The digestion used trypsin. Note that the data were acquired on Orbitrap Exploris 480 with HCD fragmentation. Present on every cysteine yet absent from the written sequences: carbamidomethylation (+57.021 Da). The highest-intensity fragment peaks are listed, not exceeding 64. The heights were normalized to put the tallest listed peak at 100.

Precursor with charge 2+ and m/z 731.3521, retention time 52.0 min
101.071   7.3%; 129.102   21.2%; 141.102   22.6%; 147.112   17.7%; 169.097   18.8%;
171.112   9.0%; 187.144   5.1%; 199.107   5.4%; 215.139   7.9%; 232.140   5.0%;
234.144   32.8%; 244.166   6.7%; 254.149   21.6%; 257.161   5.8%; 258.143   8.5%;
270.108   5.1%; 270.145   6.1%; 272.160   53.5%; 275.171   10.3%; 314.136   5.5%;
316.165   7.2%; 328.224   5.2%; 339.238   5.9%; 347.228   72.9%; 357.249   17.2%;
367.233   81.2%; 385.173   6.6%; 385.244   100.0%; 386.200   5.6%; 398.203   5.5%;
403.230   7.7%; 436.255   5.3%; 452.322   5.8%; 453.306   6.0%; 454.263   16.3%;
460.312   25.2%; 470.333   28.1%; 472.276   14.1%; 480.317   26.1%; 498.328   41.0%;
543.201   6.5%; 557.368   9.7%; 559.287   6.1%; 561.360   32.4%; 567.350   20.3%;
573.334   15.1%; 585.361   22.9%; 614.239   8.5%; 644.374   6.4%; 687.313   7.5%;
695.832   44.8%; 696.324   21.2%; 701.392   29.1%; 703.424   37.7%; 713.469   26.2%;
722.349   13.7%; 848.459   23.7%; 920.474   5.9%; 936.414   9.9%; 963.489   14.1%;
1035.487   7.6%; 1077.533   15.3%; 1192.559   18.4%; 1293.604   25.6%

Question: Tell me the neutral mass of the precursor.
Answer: Neutral mass = 2 × (m/z − 1.00728) = 1460.690 Da.

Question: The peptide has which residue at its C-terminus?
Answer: K = lysine.

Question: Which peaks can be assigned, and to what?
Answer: 147.112 [y1 +K], 275.171 [y2 +Q], 403.230 [y3 +Q], 573.334 [y5 +GL], 644.374 [y6 +A], 701.392 [y7 +G], 848.459 [y8 +F], 963.489 [y9 +D], 1077.533 [y10 +N], 1192.559 [y11 +D], 1293.604 [y12 +T], 695.832 [y13++ +P], 169.097 [b2 +AP], 270.145 [b3 +T], 385.173 [b4 +D], 614.239 [b6 +ND], 129.102 [y1-H2O], 257.161 [y2-H2O], 258.143 [y2-NH3], 386.200 [y3-NH3], 687.313 [y13-NH3++], 141.102 [a2], 722.349 [prec-H2O++], 314.136 [internal PTD], 543.201 [internal PTDND], 101.071 [immonium Q]

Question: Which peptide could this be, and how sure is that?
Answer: APTDNDFGAGLQQK
Probability: 99%